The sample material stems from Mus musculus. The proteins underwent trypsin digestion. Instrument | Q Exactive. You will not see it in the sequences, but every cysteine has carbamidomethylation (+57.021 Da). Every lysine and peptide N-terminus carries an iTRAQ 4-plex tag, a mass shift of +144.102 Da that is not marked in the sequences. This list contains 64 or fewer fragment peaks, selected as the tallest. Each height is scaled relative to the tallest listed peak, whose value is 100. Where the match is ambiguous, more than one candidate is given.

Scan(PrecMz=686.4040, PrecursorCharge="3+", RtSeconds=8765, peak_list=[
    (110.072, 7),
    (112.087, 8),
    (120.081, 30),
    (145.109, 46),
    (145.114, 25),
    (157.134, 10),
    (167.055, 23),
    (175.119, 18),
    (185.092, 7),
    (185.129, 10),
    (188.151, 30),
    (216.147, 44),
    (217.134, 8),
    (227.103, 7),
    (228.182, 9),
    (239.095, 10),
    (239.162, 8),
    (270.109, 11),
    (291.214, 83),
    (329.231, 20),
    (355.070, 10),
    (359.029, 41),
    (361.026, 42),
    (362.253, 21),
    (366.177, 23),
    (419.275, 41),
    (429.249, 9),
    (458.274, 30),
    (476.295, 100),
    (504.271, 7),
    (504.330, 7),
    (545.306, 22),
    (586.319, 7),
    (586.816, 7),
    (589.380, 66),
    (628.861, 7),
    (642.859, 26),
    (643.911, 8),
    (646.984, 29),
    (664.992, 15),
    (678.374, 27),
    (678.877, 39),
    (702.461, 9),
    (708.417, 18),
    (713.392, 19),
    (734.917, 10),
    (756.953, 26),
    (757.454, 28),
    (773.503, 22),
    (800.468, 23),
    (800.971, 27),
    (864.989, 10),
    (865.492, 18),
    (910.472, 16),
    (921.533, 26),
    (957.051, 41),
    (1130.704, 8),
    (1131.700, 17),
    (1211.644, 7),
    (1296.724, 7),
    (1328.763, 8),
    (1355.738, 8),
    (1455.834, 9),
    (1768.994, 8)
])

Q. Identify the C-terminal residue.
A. That is lysine (K).

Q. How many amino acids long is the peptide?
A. 17 amino acid residues.

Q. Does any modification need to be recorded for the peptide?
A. No, there is none to report.

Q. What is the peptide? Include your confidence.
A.
  ALESPERPFLAILGGAK: 99%

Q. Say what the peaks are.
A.
immonium R-NH3 112.087
immonium F 120.081
tag ion 145.109
internal LA-CO 157.134
internal SP 185.092
internal LA 185.129
a1 188.151
b1 216.147
internal PE 227.103
y1 291.214
b2 329.231
y2 362.253
y3 419.275
internal PFLA 429.249
b3 458.274
y4 476.295
b8-NH3^2 504.271
b4 545.306
b9^2 586.319
b9^2 iso1 586.816
y5 589.380
b10^2 642.859
y11^2 643.911
b11^2 678.374
b11^2 iso1 678.877
y6 702.461
y12^2 708.417
b12^2 734.917
y13^2 756.953
y13^2 iso1 757.454
y7 773.503
y14^2 800.468
y14^2 iso1 800.971
y15^2 864.989
y15^2 iso1 865.492
b7-NH3 910.472
y16^2 921.533
y10 1130.704
b11 1355.738

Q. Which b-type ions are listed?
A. b1, b2, b3, b4, b9, b10, b11 and b12.

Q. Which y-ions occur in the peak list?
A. y1, y2, y3, y4, y5, y6, y7, y10, y11, y12, y13, y14, y15 and y16.

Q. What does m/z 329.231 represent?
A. Peak m/z 329.231 -> b2: the first 2 residues (AL), charge 1+.

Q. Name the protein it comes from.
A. Phosphoglycerate kinase 1 (Pgk1, P09411), residues 200 to 216.